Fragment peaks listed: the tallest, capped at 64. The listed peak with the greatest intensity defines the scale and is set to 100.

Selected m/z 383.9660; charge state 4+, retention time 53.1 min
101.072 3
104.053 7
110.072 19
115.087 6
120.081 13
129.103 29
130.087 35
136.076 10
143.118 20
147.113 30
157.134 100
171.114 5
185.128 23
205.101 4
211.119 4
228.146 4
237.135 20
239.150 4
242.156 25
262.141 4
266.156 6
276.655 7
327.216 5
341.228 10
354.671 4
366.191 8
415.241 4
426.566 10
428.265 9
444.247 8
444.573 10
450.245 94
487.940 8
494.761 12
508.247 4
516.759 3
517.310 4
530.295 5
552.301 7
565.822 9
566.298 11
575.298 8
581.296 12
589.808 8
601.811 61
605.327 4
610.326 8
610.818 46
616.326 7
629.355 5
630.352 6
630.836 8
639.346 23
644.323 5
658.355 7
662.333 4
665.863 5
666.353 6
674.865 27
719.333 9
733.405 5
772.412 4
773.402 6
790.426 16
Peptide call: ALAVRTMGCIRVDK
Conf.: 99%
Elemental formula: C64H117N21O18S2
Mass error: +1.4 ppm
Bond coverage: 9 of 13
Neutral mass: 1531.835 Da
Order taken from the database: R5-M7, C9-I10, R11-V12
What each peak is: imm(M) at 104.053, y1-H2O at 129.103, y1-NH3 at 130.087, int(AV-CO) at 143.118, y1 at 147.113, a2 at 157.134, int(AV) at 171.114, b2 at 185.128, y2 at 262.141, int(AVR) at 327.216, y11^3 at 426.566, int(AVRT) at 428.265, y12^3 at 450.245, y13^3 at 487.940, y4 at 517.310, y10-NH3^2 at 581.296, y10^2 at 589.808, y11-NH3^2 at 630.836, y11^2 at 639.346, y12-H2O^2 at 665.863, y12-NH3^2 at 666.353, y12^2 at 674.865, y6 at 733.405, y7-H2O at 772.412, y7-NH3 at 773.402, y7 at 790.426

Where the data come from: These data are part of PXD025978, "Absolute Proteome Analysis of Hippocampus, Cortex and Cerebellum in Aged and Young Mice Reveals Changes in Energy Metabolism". Organism: Mus musculus. The digest was prepared with trypsin. MS/MS on Q Exactive HF, fragmentation by HCD.